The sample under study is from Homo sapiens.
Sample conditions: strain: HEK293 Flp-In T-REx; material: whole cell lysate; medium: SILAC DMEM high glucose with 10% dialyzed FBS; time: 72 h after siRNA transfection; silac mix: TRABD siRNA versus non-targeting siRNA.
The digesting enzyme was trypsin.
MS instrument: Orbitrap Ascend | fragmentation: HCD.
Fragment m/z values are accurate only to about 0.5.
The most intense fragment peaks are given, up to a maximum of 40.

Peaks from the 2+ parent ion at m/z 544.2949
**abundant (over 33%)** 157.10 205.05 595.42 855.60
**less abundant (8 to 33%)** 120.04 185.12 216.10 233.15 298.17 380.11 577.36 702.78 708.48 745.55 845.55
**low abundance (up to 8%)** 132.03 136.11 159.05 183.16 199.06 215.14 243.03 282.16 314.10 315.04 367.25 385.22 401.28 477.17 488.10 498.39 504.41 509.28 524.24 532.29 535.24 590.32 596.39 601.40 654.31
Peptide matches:
1. TMFLPLAER(+10), probability 99%
Modified residues: a heavy SILAC label on R9
Formula: C43[13C]6H80N8[15N]4O13S
Monoisotopic mass: 1086.5771 Da
Mass error: -1.7 ppm
Share of listed intensity explained: 73%
Species: Homo sapiens
Neutral mass: 1086.575 Da
Peak annotations: 185.12 y1; 314.10 y2; 385.22 y3; 498.39 y4; 595.42 y5; 298.17 y5^2; 708.48 y6; 855.60 y7; 233.15 b2; 380.11 b3; 590.32 b5; 367.25 y3-H2O; 577.36 y5-H2O; 215.14 b2-H2O; 216.10 b2-NH3; 205.05 a2; 120.04 immonium F; 596.39 y5 isotope